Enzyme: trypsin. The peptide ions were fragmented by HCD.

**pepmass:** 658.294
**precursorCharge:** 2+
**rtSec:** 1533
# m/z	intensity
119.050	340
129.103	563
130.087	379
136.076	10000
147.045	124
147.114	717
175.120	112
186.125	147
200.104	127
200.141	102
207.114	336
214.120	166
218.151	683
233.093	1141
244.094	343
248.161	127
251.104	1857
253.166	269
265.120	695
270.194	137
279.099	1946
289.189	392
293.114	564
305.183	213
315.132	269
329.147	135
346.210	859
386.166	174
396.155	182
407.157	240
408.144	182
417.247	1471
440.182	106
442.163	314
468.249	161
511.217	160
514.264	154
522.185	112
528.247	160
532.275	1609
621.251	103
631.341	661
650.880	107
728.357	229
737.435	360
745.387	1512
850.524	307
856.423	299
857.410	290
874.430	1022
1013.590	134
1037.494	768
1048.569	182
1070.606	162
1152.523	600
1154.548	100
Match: YDYENVDAGAAK
Confidence: very likely
Calculated monoisotopic mass: 1314.5728 Da
Intensity explained: 85%
Backbone bonds with an ion: 11 of 11
Residues the ladder does not order: none
Ion assignments:
mz,ion
147.11,y1+
218.15,y2+
289.19,y3+
346.21,y4+
417.25,y5+
532.28,y6+
631.34,y7+
745.39,y8+
874.43,y9+
1037.49,y10+
1152.52,y11+
279.10,b2+
442.16,b3+
129.10,y1-H2O+
130.09,y1-NH3+
200.14,y2-H2O+
514.26,y6-H2O+
728.36,y8-NH3+
856.42,y9-H2O+
857.41,y9-NH3+
251.10,a2+
186.13,internal NV-CO
200.10,internal AGA
214.12,internal NV
244.09,internal EN
265.12,internal YE-CO
293.11,internal YE
315.13,internal DAGA
329.15,internal NVD
407.16,internal YEN
408.14,internal DYE
522.19,internal DYEN
136.08,Imm-Y